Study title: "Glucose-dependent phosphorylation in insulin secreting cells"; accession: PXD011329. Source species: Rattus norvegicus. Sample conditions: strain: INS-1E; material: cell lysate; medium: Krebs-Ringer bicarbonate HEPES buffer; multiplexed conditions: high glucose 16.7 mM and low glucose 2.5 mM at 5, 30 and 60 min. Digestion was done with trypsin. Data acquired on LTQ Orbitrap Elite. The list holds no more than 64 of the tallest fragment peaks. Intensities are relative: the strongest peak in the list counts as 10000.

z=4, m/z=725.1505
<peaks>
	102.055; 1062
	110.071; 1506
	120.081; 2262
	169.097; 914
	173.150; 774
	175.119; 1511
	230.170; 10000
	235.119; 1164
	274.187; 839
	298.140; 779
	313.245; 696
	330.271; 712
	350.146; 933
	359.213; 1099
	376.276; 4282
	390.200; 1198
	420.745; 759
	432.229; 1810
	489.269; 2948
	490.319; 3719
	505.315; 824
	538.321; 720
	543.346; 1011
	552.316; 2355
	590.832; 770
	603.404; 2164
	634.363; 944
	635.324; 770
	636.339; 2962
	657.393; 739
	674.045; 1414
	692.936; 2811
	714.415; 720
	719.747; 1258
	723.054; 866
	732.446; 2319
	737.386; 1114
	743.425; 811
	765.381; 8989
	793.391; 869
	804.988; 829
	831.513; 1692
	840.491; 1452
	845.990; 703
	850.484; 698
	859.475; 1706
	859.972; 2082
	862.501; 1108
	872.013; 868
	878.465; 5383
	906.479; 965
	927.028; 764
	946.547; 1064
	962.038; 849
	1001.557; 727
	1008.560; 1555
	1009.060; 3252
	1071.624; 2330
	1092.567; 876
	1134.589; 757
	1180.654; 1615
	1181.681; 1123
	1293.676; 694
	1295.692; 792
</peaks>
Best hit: (+229.16)-C(+57.02)VFELPAENAK(+229.16)PHDVEINK(+229.16) - 99%
Formula: C121[13C]12H212N29[15N]3O37S
Monoisotopic mass: 2896.5725 Da
Backbone bonds with an ion: 13 of 18
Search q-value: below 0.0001
From protein: Vesicle-associated membrane protein-associated protein B (Vapb, Q9Z269)
Protein positions: 121-139
Protein's organism: Rattus norvegicus
Observed mass: 2896.573 Da
Order not fixed by the main ion series: A7-K11, P12-H13
Marked peaks: 102.06 = immonium E | 110.07 = immonium H | 120.08 = immonium F | 169.10 = int PA | 230.17 = whole tag | 235.12 = int PH | 298.14 = int PAE | 350.15 = int PHD | 376.28 = y1 | 390.20 = b1 | 489.27 = b2 | 490.32 = y2 | 543.35 = int NAK(+229.16) | 590.83 = y8^2+ | 603.40 = y3 | 636.34 = b3 | 674.05 = y14^3+ | 732.45 = y4 | 737.39 = a4 | 765.38 = b4 | 831.51 = y5 | 859.48 = b11^2+ | 859.97 = b11^2+ 13C | 878.47 = b5 | 946.55 = y6 | 962.04 = y13^2+ | 1001.56 = y14-H2O^2+ | 1180.65 = y8